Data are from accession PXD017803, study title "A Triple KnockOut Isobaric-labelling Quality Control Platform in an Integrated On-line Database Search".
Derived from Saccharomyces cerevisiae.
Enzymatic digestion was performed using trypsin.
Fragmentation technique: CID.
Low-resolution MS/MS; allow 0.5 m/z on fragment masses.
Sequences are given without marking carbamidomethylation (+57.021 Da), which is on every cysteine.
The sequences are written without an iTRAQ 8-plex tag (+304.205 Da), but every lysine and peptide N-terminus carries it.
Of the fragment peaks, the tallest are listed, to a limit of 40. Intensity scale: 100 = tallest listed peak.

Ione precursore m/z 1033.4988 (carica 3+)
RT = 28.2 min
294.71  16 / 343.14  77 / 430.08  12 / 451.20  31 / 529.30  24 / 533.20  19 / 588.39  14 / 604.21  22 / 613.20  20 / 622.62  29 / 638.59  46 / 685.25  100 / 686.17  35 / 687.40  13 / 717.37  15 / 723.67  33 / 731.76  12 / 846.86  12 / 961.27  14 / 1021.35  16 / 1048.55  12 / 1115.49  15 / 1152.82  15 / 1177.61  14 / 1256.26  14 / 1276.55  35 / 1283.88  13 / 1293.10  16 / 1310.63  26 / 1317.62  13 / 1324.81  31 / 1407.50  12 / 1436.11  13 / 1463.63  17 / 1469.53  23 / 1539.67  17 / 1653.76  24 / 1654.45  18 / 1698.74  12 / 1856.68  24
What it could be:
- DIAITDDEVMMDSDEGSGLDPHK | confident, 99%
Elemental formula: C115[13C]14H208N32[15N]2O49S2
Monoisotopic mass: 3097.4681 Da
Mass error: +2.1 ppm
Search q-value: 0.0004
Protein: Congo red hypersensitive protein 2 (UTR2, P32623)
Peak annotations: 451.20 -> y_1, 588.39 -> y_2, 294.71 -> y_2^2+, 685.25 -> y_3, 343.14 -> y_3^2+, 529.30 -> y_7^2+, 723.67 -> y_11^2+, 846.86 -> y_13^2+, 961.27 -> y_15^2+, 1283.88 -> y_21^2+, 533.20 -> b_2, 604.21 -> b_3, 717.37 -> b_4, 1048.55 -> b_7, 1177.61 -> b_8, 1276.55 -> b_9, 1407.50 -> b_10, 1653.76 -> b_12, 1021.35 -> b_16^2+, 1256.26 -> b_21^2+, 1324.81 -> b_22^2+, 686.17 -> y_3 M+1